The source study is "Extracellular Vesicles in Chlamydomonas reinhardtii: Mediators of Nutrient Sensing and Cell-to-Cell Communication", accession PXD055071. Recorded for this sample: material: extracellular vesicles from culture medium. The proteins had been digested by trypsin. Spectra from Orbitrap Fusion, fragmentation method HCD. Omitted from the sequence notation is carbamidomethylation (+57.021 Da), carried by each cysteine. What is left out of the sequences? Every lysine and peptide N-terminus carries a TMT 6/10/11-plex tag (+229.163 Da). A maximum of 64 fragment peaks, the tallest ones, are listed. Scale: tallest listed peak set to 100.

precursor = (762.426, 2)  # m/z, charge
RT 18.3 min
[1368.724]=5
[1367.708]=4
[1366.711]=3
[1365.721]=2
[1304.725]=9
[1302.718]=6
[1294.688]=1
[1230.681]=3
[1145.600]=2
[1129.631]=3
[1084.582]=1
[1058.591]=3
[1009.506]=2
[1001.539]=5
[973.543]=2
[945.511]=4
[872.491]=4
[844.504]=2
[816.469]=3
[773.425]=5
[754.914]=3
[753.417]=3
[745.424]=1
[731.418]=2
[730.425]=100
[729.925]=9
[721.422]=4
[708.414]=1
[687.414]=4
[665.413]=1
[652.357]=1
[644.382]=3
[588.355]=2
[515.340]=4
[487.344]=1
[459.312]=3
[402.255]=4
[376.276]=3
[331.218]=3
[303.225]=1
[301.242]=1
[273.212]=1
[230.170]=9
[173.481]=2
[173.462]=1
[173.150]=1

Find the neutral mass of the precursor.
1522.837 Da, calculated as (m/z − 1.00728) × 2.

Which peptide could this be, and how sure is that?
TAIEEVEM[Oxidation]K (very strong, 99%)

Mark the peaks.
730.425 p-CH4SO²⁺, 230.170 intact tag, 773.425 b5, 1001.539 b7, 945.511 y6-CH4SO, 872.491 b6, 402.255 b2, 515.340 b3, 753.417 p-H2O²⁺, 644.382 b4, 376.276 y1, 459.312 y2-CH4SO, 331.218 b1, 1129.631 y8-CH4SO, 1058.591 y7-CH4SO, 816.469 y5-CH4SO, 588.355 y3-CH4SO, 1009.506 y6, 973.543 a7, 844.504 a6, 487.344 a3, 303.225 a1, 652.357 y3

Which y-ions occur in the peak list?
y1, y3 and y6.

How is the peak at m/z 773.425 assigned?
m/z 773.425 = b5; the first 5 residues (TAIEE), charge 1+.

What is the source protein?
Cytoplasmic dynein 2 heavy chain 1 (DHC1B, Q9SMH5), residues 2976 to 2984; number of other genes with the same peptide: 1.

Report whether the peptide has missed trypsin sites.
Missed sites: 0.